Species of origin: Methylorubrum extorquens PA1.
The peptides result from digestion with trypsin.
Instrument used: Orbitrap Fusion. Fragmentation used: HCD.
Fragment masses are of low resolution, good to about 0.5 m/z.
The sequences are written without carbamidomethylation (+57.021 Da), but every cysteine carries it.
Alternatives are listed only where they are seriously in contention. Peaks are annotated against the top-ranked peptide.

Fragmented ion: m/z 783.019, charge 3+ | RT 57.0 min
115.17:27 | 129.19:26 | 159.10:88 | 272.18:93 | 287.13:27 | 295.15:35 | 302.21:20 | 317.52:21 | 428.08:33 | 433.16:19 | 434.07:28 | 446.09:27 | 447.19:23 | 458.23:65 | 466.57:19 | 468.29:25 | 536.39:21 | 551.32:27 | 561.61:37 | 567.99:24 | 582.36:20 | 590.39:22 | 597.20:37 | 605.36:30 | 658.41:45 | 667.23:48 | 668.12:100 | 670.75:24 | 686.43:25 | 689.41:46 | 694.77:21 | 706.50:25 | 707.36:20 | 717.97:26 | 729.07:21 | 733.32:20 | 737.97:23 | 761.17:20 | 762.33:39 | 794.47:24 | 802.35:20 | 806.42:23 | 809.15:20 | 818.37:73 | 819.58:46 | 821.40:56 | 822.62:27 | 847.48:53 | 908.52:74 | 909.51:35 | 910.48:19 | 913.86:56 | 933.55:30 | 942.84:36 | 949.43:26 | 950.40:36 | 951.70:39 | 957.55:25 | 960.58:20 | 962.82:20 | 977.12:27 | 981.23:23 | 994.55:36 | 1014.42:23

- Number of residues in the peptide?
  25 amino acid residues.

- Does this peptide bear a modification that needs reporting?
  No.

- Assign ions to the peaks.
  272.18 is y2 +PR | 458.23 is y4 +GE | 605.36 is y5 +F | 706.50 is y6 +T | 821.40 is y7 +D | 908.52 is y8 +S | 590.39 is y11++ +GTL | 667.23 is y13++ +PG | 717.97 is y14++ +T | 951.70 is y20++ | 446.09 is b5 | 1014.42 is b12 | 909.51 is y8 M+1

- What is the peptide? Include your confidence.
  SDGGEPGQGGATPGGTLSDTFGEPR
Assignment confidence: 99%

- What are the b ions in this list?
  b5 and b12.